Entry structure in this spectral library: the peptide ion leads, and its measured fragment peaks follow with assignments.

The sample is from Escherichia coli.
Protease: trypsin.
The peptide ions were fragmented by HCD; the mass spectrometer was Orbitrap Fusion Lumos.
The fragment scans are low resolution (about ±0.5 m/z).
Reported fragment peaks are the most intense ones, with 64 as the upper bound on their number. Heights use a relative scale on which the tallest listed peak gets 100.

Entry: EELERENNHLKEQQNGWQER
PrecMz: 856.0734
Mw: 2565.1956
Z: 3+
mz: [110.21, 129.17, 175.14, 240.16, 241.14, 255.20, 257.13, 258.19, 259.20, 272.18, 353.23, 432.24, 472.25, 482.28, 499.36, 544.88, 553.50, 554.36, 562.52, 567.53, 576.47, 614.40, 618.97, 632.98, 651.95, 675.35, 697.38, 710.41, 743.54, 752.49, 753.21, 761.59, 783.55, 789.45, 790.52, 792.52, 825.39, 838.69, 839.57, 844.66, 845.36, 847.33, 848.03, 850.76, 900.49, 917.43, 918.50, 1013.48, 1014.48, 1015.55, 1028.55, 1045.54, 1046.54, 1084.60, 1151.52, 1152.54, 1174.53, 1175.62, 1176.59, 1213.58, 1265.62, 1302.68, 1303.70, 1342.65]
intensity: [23, 37, 33, 26, 13, 30, 14, 13, 17, 16, 15, 19, 14, 13, 100, 18, 37, 20, 94, 26, 56, 33, 20, 23, 34, 23, 13, 17, 14, 31, 28, 16, 14, 26, 18, 44, 13, 37, 30, 15, 16, 21, 45, 93, 16, 35, 17, 19, 66, 27, 14, 40, 22, 18, 25, 13, 55, 27, 13, 15, 14, 38, 24, 14]
label: ["imm H", null, "y1+", null, null, null, null, null, "b2+", null, null, "y3+", null, null, null, null, null, null, null, null, "b9++", null, null, "b10++", "y10++", "y5+", null, null, null, "b12-H2O++", null, "b12++", null, "y6+", null, null, null, null, null, null, null, null, null, null, "b7+", "y7+", "y7+ isotope", null, "b8+", "b8+ isotope", "y8-NH3+", "y8+", "y8+ isotope", null, "b9+", "b9+ isotope", "y9+", "y9+ isotope", null, null, null, "y10+", "y10+ isotope", null]
Est. probability: 99%

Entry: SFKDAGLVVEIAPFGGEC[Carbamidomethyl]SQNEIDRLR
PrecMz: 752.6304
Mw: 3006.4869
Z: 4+
mz: [120.08, 129.14, 136.16, 159.07, 169.14, 175.12, 187.18, 199.19, 215.20, 216.15, 217.20, 229.19, 284.20, 288.21, 341.27, 342.30, 345.22, 355.28, 359.14, 369.24, 380.20, 444.30, 459.33, 485.32, 493.35, 559.46, 584.26, 593.70, 696.43, 719.37, 720.42, 747.31, 767.60, 768.55, 818.51, 819.49, 834.49, 835.62, 836.55, 841.19, 842.13, 851.38, 880.71, 881.57, 889.77, 890.63, 916.72, 917.52, 925.03, 925.81, 933.82, 934.71, 947.55, 981.78, 982.60, 993.62, 1004.61, 1005.62, 1037.76, 1046.62, 1047.62, 1117.64, 1118.70, 1165.68]
intensity: [5, 9, 7, 5, 6, 8, 5, 5, 6, 5, 8, 7, 7, 10, 5, 5, 6, 5, 7, 7, 6, 9, 8, 5, 5, 7, 5, 14, 13, 13, 6, 7, 22, 5, 18, 9, 18, 12, 10, 16, 5, 5, 14, 21, 100, 32, 5, 7, 19, 20, 5, 10, 6, 14, 6, 5, 18, 11, 5, 22, 7, 10, 6, 13]
label: ["imm F", null, null, null, null, "y1+", null, null, null, null, "b2-H2O+", null, null, "y2+", null, null, "b3-H2O+", null, null, null, null, "y3+", "b9++", null, null, "y4+", null, null, null, "b7+", "b7+ isotope", null, "y13++", null, "b8+", "b8+ isotope", null, null, null, "y14++", null, null, null, null, "y15++", null, null, "b9+", "y16++", null, null, null, null, "y17++", null, null, null, null, null, "b10+", "b10+ isotope", null, null, null]
Est. probability: 99%